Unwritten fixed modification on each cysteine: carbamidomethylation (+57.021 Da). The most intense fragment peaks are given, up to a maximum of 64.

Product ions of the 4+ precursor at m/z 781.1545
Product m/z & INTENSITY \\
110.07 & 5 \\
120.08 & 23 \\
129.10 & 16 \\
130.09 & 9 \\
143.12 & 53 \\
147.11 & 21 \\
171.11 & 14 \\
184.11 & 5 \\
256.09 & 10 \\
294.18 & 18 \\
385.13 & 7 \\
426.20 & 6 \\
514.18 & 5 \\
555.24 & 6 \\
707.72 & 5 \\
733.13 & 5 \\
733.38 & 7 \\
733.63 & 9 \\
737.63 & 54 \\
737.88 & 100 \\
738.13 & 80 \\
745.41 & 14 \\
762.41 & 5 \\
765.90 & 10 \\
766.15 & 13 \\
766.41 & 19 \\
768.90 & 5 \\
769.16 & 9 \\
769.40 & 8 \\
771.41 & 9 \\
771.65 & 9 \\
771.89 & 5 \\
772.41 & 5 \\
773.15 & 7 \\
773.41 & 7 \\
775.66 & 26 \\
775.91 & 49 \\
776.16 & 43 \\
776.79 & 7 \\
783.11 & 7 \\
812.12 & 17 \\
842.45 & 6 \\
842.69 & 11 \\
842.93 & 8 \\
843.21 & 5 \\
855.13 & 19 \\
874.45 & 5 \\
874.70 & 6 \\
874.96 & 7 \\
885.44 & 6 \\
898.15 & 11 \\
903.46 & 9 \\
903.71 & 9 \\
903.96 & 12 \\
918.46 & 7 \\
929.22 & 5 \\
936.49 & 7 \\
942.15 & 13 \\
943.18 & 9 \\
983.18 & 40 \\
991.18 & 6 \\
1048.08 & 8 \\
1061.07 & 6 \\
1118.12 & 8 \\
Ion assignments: immonium F 120.08 | y1 147.11 | y23+++ 855.13 | y2 294.18 | y22+++ 812.12 | a1 129.10 | y20+++ 745.41 | y24+++ 898.15 | y1-NH3 130.09 | y21+++ 783.11 | y25+++ 936.49 | y19++ 1061.07 | y19+++ 707.72
Candidate: (+43.01)-LGTDEESILTLLTSRSNAQRQEISAAFK [probable, 90%]
Modified residues: carbamylation on the N-terminus
Molecular formula: C132H221N39O48
Error: -5.2 ppm
Source protein: Annexin A5 (ANXA5, P08758)
Position in protein: 31-58
Precursor neutral mass: 3120.589 Da
Residues the ladder does not order: L1-T3, T10-A26

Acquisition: Taxon: Homo sapiens. Fragmentation = HCD.